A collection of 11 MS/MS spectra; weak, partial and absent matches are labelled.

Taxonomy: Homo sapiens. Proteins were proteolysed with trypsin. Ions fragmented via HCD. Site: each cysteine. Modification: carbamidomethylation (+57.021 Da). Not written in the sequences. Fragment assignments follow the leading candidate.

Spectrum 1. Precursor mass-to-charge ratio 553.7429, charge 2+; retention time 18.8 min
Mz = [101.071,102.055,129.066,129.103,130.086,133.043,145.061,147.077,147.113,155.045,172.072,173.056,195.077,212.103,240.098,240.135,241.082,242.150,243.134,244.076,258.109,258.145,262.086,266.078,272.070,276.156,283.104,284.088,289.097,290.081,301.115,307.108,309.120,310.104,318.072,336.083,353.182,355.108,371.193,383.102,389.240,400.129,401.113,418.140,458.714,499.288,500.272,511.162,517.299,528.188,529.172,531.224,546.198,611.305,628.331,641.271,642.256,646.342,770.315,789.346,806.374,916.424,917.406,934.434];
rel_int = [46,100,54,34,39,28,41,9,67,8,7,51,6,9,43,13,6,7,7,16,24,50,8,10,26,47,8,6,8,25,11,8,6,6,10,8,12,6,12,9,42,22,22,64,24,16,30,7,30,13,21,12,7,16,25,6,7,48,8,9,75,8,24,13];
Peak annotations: 147.113 = y1 | 276.156 = y2 | 389.240 = y3 | 517.299 = y4 | 646.342 = y5 | 806.374 = y6 | 934.434 = y7 | 173.056 = b1 | 301.115 = b2 | 129.103 = y1-H2O | 130.086 = y1-NH3 | 258.145 = y2-H2O | 499.288 = y4-H2O | 500.272 = y4-NH3 | 628.331 = y5-H2O | 789.346 = y6-NH3 | 916.424 = y7-H2O | 917.406 = y7-NH3 | 458.714 = y7-H2O 2+ | 283.104 = b2-H2O | 284.088 = b2-NH3 | 145.061 = a1 | 240.098 = internal EQ-H2O | 242.150 = internal QL | 243.134 = internal LE | 258.109 = internal EQ | 262.086 = internal CE-CO | 272.070 = internal CE-H2O | 289.097 = internal QC | 290.081 = internal CE | 353.182 = internal EQL-H2O | 371.193 = internal EQL | 400.129 = internal QCE-H2O | 418.140 = internal QCE | 531.224 = internal CEQL | 546.198 = internal QCEQ | 101.071 = Imm-Q | 102.055 = Imm-E | 133.043 = Imm-C(cam)
Match: (carb)-EQCEQLEK
How sure: secure, 99%
Theoretical neutral mass: 1105.4710 Da | Residues the ladder does not order: none

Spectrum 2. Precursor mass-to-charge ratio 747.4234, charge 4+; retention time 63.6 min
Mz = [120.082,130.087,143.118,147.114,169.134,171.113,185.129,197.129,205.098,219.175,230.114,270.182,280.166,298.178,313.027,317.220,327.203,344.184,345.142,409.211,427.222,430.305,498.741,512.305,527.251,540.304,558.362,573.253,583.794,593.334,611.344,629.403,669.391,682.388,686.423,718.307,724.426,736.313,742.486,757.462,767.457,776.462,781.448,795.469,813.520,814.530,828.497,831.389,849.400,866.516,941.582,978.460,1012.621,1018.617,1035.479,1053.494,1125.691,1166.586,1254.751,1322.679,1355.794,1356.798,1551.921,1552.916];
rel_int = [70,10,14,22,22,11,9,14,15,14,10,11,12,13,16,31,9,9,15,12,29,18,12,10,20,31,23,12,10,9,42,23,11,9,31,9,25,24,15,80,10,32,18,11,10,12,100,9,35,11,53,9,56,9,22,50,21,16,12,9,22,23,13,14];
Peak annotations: 147.114 = y1 | 317.220 = y3 | 430.305 = y4 | 558.362 = y5 | 686.423 = y6 | 757.462 = y7 | 828.497 = y8 | 941.582 = y9 | 1012.621 = y10 | 1254.751 = y12 | 1355.794 = y13 | 1551.921 = y15 | 776.462 = y15 2+ | 230.114 = b2 | 345.142 = b3 | 573.253 = b5 | 736.313 = b6 | 849.400 = b7 | 1053.494 = b9 | 1166.586 = b10 | 1322.679 = b12 | 130.087 = y1-NH3 | 669.391 = y6-NH3 | 767.457 = y15-H2O 2+ | 718.307 = b6-H2O | 831.389 = b7-H2O | 978.460 = b8-H2O | 1035.479 = b9-H2O | 143.118 = internal GI-CO | 169.134 = internal PV-CO | 171.113 = internal GI | 185.129 = internal IA | 197.129 = internal PV | 205.098 = internal FG | 270.182 = internal GIV | 280.166 = internal PVT-H2O | 298.178 = internal PVT | 327.203 = internal GIVG | 344.184 = internal TEI | 427.222 = internal PVTE | 540.304 = internal PVTEI | 611.344 = internal PVTEIA | 120.082 = Imm-F | 1356.798 = y13 iso1 | 1552.916 = y15 iso1
Match: TQDVEYIFGIVGIPVTEIAIAAQQLGIK
How sure: secure, 99%
Theoretical neutral mass: 2985.6427 Da | Source protein: 2-hydroxyacyl-CoA lyase 1 (HACL1, Q9UJ83) | Location: 26-53 | Species: Homo sapiens | Residues the ladder does not order: T1-Q2, V4-E5, F8-G9, V11-G12, P14-V15, E17-I18, G26-I27

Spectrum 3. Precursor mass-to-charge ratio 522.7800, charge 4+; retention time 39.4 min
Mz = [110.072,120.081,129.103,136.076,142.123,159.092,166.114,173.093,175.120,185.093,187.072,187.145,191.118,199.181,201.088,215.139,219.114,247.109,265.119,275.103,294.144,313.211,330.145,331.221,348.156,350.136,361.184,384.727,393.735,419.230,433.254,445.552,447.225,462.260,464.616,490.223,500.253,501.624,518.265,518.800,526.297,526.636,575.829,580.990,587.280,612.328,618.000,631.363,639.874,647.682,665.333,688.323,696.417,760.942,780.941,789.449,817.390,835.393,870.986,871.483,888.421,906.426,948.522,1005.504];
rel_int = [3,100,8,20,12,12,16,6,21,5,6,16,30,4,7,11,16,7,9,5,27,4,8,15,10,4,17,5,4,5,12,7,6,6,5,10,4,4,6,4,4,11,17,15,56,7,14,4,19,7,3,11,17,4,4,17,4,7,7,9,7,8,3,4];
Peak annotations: 175.120 = y1 | 331.221 = y2 | 166.114 = y2 2+ | 393.735 = y6 2+ | 462.260 = y7 2+ | 518.800 = y8 2+ | 575.829 = y9 2+ | 639.874 = y10 2+ | 696.417 = y11 2+ | 464.616 = y11 3+ | 760.942 = y12 2+ | 789.449 = y13 2+ | 526.636 = y13 3+ | 870.986 = y14 2+ | 580.990 = y14 3+ | 647.682 = y16 3+ | 219.114 = b2 | 348.156 = b3 | 313.211 = y2-H2O | 384.727 = y6-H2O 2+ | 631.363 = y10-NH3 2+ | 780.941 = y13-NH3 2+ | 330.145 = b3-H2O | 191.118 = a2 | 173.093 = internal AE-CO | 187.072 = internal GE | 201.088 = internal AE | 350.136 = internal EYG | 110.072 = Imm-H | 120.081 = Imm-F | 136.076 = Imm-Y | 871.483 = y14 2+ iso1
Match: FAEYGEIKNIHLNLDRR
How sure: secure, 99%
Theoretical neutral mass: 2087.0912 Da | Source protein: RNA-binding protein 8A (RBM8A, Q9Y5S9) | Location: 93-109 | Species: Homo sapiens | Residues the ladder does not order: L12-D15

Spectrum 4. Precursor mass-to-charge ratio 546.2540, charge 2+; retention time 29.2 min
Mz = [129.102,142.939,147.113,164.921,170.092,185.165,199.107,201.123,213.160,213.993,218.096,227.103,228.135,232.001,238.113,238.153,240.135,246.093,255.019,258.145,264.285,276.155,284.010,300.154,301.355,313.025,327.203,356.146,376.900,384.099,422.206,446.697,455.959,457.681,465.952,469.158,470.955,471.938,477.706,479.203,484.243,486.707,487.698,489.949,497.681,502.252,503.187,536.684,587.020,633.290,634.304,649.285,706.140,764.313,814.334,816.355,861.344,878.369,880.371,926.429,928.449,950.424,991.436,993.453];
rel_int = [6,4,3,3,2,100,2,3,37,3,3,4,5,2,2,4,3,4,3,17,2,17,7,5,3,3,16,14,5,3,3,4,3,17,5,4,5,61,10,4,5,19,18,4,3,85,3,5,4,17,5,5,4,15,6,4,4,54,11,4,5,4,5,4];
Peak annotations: 147.113 = y1 | 276.155 = y2 | 502.252 = y4 | 633.290 = y5 | 878.369 = y7 | 213.160 = b2 | 327.203 = b3 | 129.102 = y1-H2O | 258.145 = y2-H2O | 484.243 = y4-H2O | 861.344 = y7-NH3 | 185.165 = a2 | 199.107 = internal PE-CO | 218.096 = internal NM-CO | 227.103 = internal PE | 228.135 = internal LN | 246.093 = internal NM | 356.146 = internal PEE
Match: VLNMMPEEK at M+1
How sure: probable, 90%
Theoretical neutral mass: 1089.5199 Da | Source protein: Tudor-interacting repair regulator protein (NUDT16L1, Q9BRJ7) | Location: 179-187 | Species: Homo sapiens | Residues the ladder does not order: V1-L2, P6-E7

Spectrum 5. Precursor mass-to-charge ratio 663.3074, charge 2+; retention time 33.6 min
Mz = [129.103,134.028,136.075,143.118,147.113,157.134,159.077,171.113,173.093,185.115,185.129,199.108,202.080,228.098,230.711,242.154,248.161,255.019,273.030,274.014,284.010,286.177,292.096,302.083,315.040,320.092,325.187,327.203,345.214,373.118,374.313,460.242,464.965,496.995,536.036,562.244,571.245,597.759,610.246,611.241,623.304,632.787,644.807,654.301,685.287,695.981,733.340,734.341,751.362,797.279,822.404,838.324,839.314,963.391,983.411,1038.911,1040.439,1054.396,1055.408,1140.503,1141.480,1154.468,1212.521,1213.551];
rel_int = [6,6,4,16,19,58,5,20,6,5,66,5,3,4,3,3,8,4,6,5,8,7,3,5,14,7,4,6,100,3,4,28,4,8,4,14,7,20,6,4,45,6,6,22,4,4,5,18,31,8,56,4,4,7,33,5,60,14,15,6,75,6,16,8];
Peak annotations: 147.113 = y1 | 248.161 = y2 | 345.214 = y3 | 460.242 = y4 | 623.304 = y5 | 983.411 = y8 | 1040.439 = y9 | 1141.480 = y10 | 571.245 = y10 2+ | 1212.521 = y11 | 185.129 = b2 | 286.177 = b3 | 129.103 = y1-H2O | 327.203 = y3-H2O | 734.341 = y6-H2O | 562.244 = y10-H2O 2+ | 597.759 = y11-H2O 2+ | 325.187 = b4-H2O | 963.391 = b9-H2O | 157.134 = a2 | 654.301 = precursor-H2O 2+ | 159.077 = internal TG | 171.113 = internal PT-CO | 173.093 = internal AT | 199.108 = internal PT | 136.075 = Imm-Y
Match: LATGCAQ(deam)YDPTK
How sure: secure, 99%
Theoretical neutral mass: 1324.5969 Da | Source protein: Tyrosine-protein kinase ITK/TSK (ITK, Q08881) | Location: 139-150 | Species: Homo sapiens | Residues the ladder does not order: C5-Q7

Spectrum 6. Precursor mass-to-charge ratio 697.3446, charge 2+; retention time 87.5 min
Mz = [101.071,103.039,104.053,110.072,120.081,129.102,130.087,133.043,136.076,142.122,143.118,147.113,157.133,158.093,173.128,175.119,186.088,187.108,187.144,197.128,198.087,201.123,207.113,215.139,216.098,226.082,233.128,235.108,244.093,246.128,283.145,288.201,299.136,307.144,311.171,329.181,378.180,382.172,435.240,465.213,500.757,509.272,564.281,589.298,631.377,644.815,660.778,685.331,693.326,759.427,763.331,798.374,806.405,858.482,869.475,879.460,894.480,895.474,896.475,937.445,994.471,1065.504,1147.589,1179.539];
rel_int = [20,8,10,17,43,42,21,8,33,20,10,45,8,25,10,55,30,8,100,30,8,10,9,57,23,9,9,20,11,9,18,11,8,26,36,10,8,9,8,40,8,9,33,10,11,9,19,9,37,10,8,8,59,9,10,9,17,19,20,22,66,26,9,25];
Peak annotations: 147.113 = y1 | 307.144 = y2 | 378.180 = y3 | 465.213 = y4 | 564.281 = y5 | 693.326 = y6 | 806.405 = y7 | 937.445 = y8 | 994.471 = y9 | 1065.504 = y10 | 1179.539 = y11 | 215.139 = b2 | 329.181 = b3 | 129.102 = y1-H2O | 130.087 = y1-NH3 | 197.128 = b2-H2O | 311.171 = b3-H2O | 187.144 = a2 | 158.093 = internal NA-CO | 186.088 = internal NA | 187.108 = internal VS | 198.087 = internal TN-H2O | 216.098 = internal TN | 104.053 = Imm-M | 133.043 = Imm-C(cam)
Match: LTNAGMLEVSACK
How sure: secure, 99%
Theoretical neutral mass: 1392.6741 Da | Source protein: AMSH-like protease (STAMBPL1, Q96FJ0) | Location: 391-403 | Species: Homo sapiens | Residues the ladder does not order: L1-T2

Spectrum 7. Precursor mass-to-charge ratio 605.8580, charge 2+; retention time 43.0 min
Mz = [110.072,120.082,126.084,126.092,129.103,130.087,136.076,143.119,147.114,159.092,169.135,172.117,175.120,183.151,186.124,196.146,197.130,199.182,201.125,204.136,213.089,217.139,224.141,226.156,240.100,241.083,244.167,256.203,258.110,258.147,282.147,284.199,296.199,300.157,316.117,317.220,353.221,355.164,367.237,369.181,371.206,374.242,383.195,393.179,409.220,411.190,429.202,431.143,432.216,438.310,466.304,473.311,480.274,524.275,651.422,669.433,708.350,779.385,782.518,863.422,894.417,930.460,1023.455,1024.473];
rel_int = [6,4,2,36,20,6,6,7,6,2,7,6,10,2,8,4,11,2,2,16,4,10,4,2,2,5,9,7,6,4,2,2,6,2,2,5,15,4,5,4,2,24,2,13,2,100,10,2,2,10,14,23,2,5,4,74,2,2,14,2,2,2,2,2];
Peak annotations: 147.114 = y1 | 204.136 = y2 | 317.220 = y3 | 374.242 = y4 | 473.311 = y5 | 669.433 = y7 | 782.518 = y8 | 429.202 = b3 | 129.103 = y1-H2O | 130.087 = y1-NH3 | 186.124 = y2-H2O | 411.190 = b3-H2O | 524.275 = b4-H2O | 169.135 = internal PV-CO | 197.130 = internal PV | 258.147 = internal EK | 296.199 = internal PVV | 353.221 = internal PVVG | 438.310 = internal KLPV | 466.304 = internal PVVGI
Match: (ac)-EEKLPVVGIGK
How sure: favoured, 65%
Next best: EEK(ac)LPVVGIGK [outside chance, 30%]
Localization is not certain.
Source protein: tRNA:m(4)X modification enzyme TRM13 homolog (TRMT13, Q9NUP7) | Location: 255-265 | Species: Homo sapiens

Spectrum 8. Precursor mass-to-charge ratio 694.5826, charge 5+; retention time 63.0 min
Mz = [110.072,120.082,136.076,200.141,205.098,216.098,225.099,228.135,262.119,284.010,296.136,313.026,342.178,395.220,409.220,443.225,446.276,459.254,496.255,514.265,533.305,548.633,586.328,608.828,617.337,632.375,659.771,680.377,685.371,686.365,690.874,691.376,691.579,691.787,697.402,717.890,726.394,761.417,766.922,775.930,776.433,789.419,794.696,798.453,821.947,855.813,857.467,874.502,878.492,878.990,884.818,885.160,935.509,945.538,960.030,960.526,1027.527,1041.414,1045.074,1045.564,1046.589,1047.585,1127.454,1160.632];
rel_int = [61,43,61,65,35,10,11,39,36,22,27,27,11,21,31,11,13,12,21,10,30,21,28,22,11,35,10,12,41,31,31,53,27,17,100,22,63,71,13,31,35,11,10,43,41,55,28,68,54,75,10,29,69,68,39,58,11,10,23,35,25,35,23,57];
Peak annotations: 697.402 = y6 | 798.453 = y7 | 935.509 = y8 | 617.337 = y11 2+ | 690.874 = y12 2+ | 726.394 = y13 2+ | 775.930 = y14 2+ | 857.467 = y15 2+ | 855.813 = y22 3+ | 884.818 = y23 3+ | 296.136 = b3 | 409.220 = b4 | 680.377 = b7 | 821.947 = b15 2+ | 878.492 = b16 2+ | 960.030 = b17 2+ | 1045.074 = b19 2+ | 342.178 = y3-NH3 | 459.254 = y8-H2O 2+ | 608.828 = y11-NH3 2+ | 717.890 = y13-NH3 2+ | 766.922 = y14-H2O 2+ | 216.098 = internal QS | 225.099 = internal SH | 110.072 = Imm-H | 120.082 = Imm-F | 136.076 = Imm-Y | 776.433 = y14 2+ iso1 | 878.990 = b16 2+ iso1 | 885.160 = y23 3+ iso1 | 960.526 = b17 2+ iso1
Match: ASHILASHSPQRPLFLYVAFQAVHTPLQSPR
How sure: probable, 90%
Theoretical neutral mass: 3467.8579 Da | Source protein: Arylsulfatase I (ARSI, Q5FYB1) | Location: 216-246 | Species: Homo sapiens | Residues the ladder does not order: A1-H3, L5-S7, P10-F15, Q21-V23, P26-R31

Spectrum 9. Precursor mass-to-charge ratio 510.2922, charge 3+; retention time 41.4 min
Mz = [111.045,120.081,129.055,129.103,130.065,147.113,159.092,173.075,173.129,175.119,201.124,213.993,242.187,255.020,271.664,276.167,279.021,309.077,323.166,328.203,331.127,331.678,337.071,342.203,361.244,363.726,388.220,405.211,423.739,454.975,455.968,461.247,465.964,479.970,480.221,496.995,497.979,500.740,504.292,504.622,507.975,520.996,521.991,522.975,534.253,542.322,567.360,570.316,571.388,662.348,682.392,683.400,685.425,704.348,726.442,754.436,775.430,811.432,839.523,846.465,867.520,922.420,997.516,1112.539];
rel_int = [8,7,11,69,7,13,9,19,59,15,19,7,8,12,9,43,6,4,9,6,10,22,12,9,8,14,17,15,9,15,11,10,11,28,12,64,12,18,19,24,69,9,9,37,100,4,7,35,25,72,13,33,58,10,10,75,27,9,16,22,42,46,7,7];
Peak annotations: 175.119 = y1 | 276.167 = y2 | 405.211 = y3 | 534.253 = y4 | 662.348 = y5 | 331.678 = y5 2+ | 775.430 = y6 | 388.220 = y6 2+ | 846.465 = y7 | 423.739 = y7 2+ | 570.316 = b4 | 683.400 = b5 | 342.203 = b5 2+ | 754.436 = b6 | 867.520 = b7 | 323.166 = y5-NH3 2+ | 542.322 = a4 | 726.442 = a6 | 839.523 = a7 | 504.292 = precursor-H2O 3+ | 504.622 = precursor-NH3 3+ | 242.187 = internal LK | 159.092 = Imm-W
Match: QRWVLALKEETR
How sure: secure, 99%
Theoretical neutral mass: 1527.8522 Da | Source protein: Tyrosine-protein kinase ITK/TSK (ITK, Q08881) | Location: 100-111 | Species: Homo sapiens | Residues the ladder does not order: Q1-V4

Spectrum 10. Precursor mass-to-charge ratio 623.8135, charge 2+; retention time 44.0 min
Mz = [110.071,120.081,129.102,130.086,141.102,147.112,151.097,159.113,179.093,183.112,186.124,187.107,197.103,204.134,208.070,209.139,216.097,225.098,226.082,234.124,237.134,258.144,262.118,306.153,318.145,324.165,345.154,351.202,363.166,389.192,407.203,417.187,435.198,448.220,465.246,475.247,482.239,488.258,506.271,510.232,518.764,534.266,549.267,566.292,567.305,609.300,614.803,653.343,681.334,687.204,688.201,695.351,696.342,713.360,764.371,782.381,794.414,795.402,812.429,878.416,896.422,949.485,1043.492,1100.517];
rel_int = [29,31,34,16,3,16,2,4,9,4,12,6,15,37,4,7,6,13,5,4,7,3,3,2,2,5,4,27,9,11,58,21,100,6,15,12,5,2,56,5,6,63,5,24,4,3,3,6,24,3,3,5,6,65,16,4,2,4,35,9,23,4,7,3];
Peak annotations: 147.112 = y1 | 204.134 = y2 | 351.202 = y3 | 465.246 = y4 | 566.292 = y5 | 713.360 = y6 | 812.429 = y7 | 949.485 = y8 | 475.247 = y8 2+ | 518.764 = y9 2+ | 435.198 = b4 | 534.266 = b5 | 681.334 = b6 | 782.381 = b7 | 896.422 = b8 | 1043.492 = b9 | 1100.517 = b10 | 129.102 = y1-H2O | 130.086 = y1-NH3 | 186.124 = y2-H2O | 187.107 = y2-NH3 | 448.220 = y4-NH3 | 549.267 = y5-NH3 | 695.351 = y6-H2O | 794.414 = y7-H2O | 795.402 = y7-NH3 | 417.187 = b4-H2O | 764.371 = b7-H2O | 878.416 = b8-H2O | 183.112 = a2 | 407.203 = a4 | 506.271 = a5 | 653.343 = a6 | 614.803 = precursor-H2O 2+ | 197.103 = internal SH-CO | 209.139 = internal HV-CO | 216.097 = internal TN | 225.098 = internal SH | 234.124 = internal NF-CO | 237.134 = internal HV | 262.118 = internal NF | 306.153 = internal VSH-H2O | 324.165 = internal VSH | 345.154 = internal FTN-H2O | 363.166 = internal FTN | 510.232 = internal FTNF | 110.071 = Imm-H | 120.081 = Imm-F
Match: (pyro)-QVSHVFTNFGK
How sure: secure, 99%
Theoretical neutral mass: 1245.6142 Da | Source protein: F-box only protein 17 (FBXO17, Q96EF6) | Location: 231-241 | Species: Homo sapiens | Residues the ladder does not order: Q1-V2

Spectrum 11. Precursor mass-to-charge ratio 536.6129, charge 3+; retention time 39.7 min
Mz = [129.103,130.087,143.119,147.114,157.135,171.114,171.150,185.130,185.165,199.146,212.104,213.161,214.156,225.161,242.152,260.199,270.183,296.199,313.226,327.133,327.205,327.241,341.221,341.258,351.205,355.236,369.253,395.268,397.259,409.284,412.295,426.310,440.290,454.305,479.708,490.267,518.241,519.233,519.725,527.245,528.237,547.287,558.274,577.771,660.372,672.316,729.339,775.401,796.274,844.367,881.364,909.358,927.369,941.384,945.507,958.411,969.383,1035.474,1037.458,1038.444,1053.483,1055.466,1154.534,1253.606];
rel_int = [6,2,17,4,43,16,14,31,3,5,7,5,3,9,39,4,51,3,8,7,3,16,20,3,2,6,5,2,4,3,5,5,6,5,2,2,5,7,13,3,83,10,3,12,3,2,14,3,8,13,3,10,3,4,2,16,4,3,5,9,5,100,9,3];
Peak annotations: 147.114 = y1 | 260.199 = y2 | 397.259 = y3 | 672.316 = y5 | 729.339 = y6 | 844.367 = y7 | 958.411 = y8 | 479.708 = y8 2+ | 1055.466 = y9 | 528.237 = y9 2+ | 1154.534 = y10 | 577.771 = y10 2+ | 1253.606 = y11 | 185.130 = b2 | 242.152 = b3 | 355.236 = b4 | 454.305 = b5 | 129.103 = y1-H2O | 130.087 = y1-NH3 | 941.384 = y8-NH3 | 1037.458 = y9-H2O | 1038.444 = y9-NH3 | 519.233 = y9-H2O 2+ | 519.725 = y9-NH3 2+ | 157.135 = a2 | 214.156 = a3 | 327.241 = a4 | 426.310 = a5 | 143.119 = internal GI-CO | 171.114 = internal GI | 171.150 = internal VV-CO | 185.165 = internal IV-CO | 199.146 = internal VV | 212.104 = internal PN | 213.161 = internal IV | 270.183 = internal GIV | 296.199 = internal VVP | 327.133 = internal PND | 341.221 = internal AGIV | 369.253 = internal GIVV | 409.284 = internal IVVP
Match: LAGIVVPNDGN(deam)CHLK
How sure: secure, 99%
Theoretical neutral mass: 1606.8137 Da | Source protein: Integrin beta-8 (ITGB8, P26012) | Location: 296-310 | Species: Homo sapiens | Residues the ladder does not order: L1-A2, N11-C12